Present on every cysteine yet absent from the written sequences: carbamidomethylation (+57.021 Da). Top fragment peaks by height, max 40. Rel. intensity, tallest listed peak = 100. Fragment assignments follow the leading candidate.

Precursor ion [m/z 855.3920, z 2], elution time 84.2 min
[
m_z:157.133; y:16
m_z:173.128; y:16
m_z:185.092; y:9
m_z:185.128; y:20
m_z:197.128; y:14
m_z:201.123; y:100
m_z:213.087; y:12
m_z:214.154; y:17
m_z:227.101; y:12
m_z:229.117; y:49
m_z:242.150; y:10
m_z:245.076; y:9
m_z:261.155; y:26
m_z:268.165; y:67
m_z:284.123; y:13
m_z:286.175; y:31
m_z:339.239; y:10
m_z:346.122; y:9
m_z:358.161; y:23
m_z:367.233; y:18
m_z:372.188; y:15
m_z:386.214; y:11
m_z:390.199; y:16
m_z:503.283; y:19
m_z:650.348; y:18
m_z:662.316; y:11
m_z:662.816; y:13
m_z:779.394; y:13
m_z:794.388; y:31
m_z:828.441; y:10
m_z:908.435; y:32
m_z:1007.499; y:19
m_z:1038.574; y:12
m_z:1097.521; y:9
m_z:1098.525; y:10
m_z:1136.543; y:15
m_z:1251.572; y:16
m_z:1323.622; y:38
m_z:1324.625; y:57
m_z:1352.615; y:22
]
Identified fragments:
y2	261.16
y3	390.20
y4	503.28
y5	650.35
y6	779.39
y7	908.44
y8	1007.50
y9	1136.54
y10	1251.57
y11	1352.62
b2	229.12
b3	358.16
y3-H2O	372.19
a2	201.12
int(DE)	245.08
int(ETD)	346.12
Match: DLETDEVEEFLENK (99%)
Modified residues: none | Theoretical neutral mass: 1708.7679 Da | Mass error: +0.9 ppm | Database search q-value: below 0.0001 | From protein: Transcription regulator protein BACH1 (BACH1, O14867) | Protein positions: 164-177 | Species: Homo sapiens | Neutral mass: 1708.769 Da

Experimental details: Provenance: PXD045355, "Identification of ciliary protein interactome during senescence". The sample originates from Homo sapiens. The study asks how the ciliary protein FBF1 moves from the ciliary base to the nucleus during senescence in stressed renal epithelial cells. BirA-based proximity labelling with FBF1 as bait (compared with BirA alone) was done in unirradiated cells and 10 days after ionizing radiation. APEX2 proximity labelling with CENEXIN1 (ODF2) as bait (compared with APEX2 alone) identified further interactors. Experimental condition: strain: RPTEC/TERT1; material: renal proximal tubular epithelial cells; genotype: APEX2 only; extract: streptavidin enrichment of biotinylated proteins. The proteins were cleaved with trypsin. Data were collected on Q Exactive.